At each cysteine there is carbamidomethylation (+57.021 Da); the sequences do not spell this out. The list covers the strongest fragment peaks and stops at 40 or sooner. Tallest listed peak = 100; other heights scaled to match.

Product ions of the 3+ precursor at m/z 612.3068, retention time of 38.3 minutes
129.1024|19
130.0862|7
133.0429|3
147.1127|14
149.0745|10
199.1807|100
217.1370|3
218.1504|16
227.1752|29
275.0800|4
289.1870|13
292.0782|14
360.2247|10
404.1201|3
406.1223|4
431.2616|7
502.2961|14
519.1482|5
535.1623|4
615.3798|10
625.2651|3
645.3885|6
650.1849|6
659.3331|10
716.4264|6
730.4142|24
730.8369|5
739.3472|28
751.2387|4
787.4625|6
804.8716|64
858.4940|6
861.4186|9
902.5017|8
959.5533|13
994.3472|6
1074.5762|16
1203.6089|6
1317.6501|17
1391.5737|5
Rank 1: LIMCNEDTKDIAAAAAK (prob. 99%)
Modifications: only the fixed ones
Elemental formula: C76H131N21O27S2
Calculated monoisotopic mass: 1833.8965 Da
Share of listed intensity explained: 88%
Cleavages seen: 16 of 16
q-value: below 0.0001
Organism: Sordaria macrospora
Precursor neutral mass: 1833.899 Da
Ions assigned: 129.1024 -> y1-H2O, 130.0862 -> y1-NH3, 133.0429 -> imm C(cam), 147.1127 -> y1, 199.1807 -> a2, 218.1504 -> y2, 227.1752 -> b2, 275.0800 -> int(CN), 289.1870 -> y3, 292.0782 -> int(MC), 360.2247 -> y4, 404.1201 -> int(CNE), 406.1223 -> int(MCN), 431.2616 -> y5, 502.2961 -> y6, 519.1482 -> int(CNED), 535.1623 -> int(MCNE), 615.3798 -> y7, 659.3331 -> y13^2, 730.4142 -> y8, 730.8369 -> y14-NH3^2, 739.3472 -> y14^2, 804.8716 -> y15^2, 858.4940 -> y9, 861.4186 -> y16^2, 959.5533 -> y10, 1074.5762 -> y11, 1203.6089 -> y12, 1317.6501 -> y13

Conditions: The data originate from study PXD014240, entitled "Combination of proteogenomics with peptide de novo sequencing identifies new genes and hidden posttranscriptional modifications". Sample: Sordaria macrospora. The sample: strain: R19027 (wild type); genotype: wild type; genome: PRJNA391581; material: mycelium; time: 7 days; medium: BMM liquid medium; method: trypsin digestion, pH 8. The protein sample was treated with trypsin for digestion.